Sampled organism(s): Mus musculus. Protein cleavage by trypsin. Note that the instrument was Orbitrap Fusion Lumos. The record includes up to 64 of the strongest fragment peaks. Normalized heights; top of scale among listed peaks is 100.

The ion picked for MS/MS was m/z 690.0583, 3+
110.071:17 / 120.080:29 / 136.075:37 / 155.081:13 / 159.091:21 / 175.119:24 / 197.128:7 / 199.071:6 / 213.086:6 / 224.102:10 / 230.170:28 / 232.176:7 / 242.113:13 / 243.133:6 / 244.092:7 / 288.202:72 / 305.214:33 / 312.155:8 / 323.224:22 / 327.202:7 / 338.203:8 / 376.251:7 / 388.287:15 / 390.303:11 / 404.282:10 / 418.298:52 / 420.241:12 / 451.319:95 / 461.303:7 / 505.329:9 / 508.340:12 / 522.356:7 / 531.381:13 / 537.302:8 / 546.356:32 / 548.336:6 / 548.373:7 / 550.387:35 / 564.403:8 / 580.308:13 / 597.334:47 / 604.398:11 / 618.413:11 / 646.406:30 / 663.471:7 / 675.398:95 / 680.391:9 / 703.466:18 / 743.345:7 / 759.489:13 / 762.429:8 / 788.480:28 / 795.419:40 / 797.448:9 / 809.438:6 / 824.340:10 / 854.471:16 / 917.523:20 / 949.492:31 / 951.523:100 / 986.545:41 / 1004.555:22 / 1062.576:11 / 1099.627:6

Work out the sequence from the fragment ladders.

The neutral mass is 2067.153 Da for the 3+ precursor at m/z 690.0583.

y series | from C-terminus | start H2O + H+ (19.018):
y1 175.119: +156.101 = R
y2 288.202: +113.083 = L/I
y ion 597.334: +309.132 = a stretch of undetermined residues
y ion 797.448: +200.114 = possibly L/I + S, or T + V
y ion 854.471: +57.023 = G
y ion 951.523: +97.052 = P
Difference between MH+ and the last y ion: 1116.64 = a stretch of undetermined residues

The b-ion series, read from the N-terminus, with a start of 1.007 (one proton):
b1 418.298: +417.291 = L/I with the terminal +304.21
b2 546.356: +128.058 = Q
b3 675.398: +129.042 = E
b4 788.480: +113.082 = L/I
b5 917.523: +129.043 = E
b6 1004.555: +87.032 = S

Across the two ladders, b 1004.555 to the complement of y 951.523: 113.09 = L/I

Reading, N- to C-terminus: [+304.2071]-LQELESLPG[gap 200.114][gap 309.132]LR (unresolved stretches are given as masses). Mass does not tell L from I, so L stands for either.

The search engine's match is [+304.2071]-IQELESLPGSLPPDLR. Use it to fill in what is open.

200.114 = SL (calculated 200.116)
309.132 = PPD (calculated 309.132)
Peptide mass: 2067.154 Da (calculated).

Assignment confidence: almost certain, 99%
Identified fragments:
155.08 → internal PG
175.12 → y1
213.09 → internal PD
224.10 → internal PGS-H2O
242.11 → internal PGS
243.13 → internal EL
288.20 → y2
305.21 → cleaved tag
390.30 → a1
418.30 → b1
546.36 → b2
580.31 → y5-NH3
597.33 → y5
675.40 → b3
788.48 → b4
797.45 → y7
854.47 → y8
917.52 → b5
951.52 → y9
986.55 → b6-H2O
1004.56 → b6
1099.63 → b7-H2O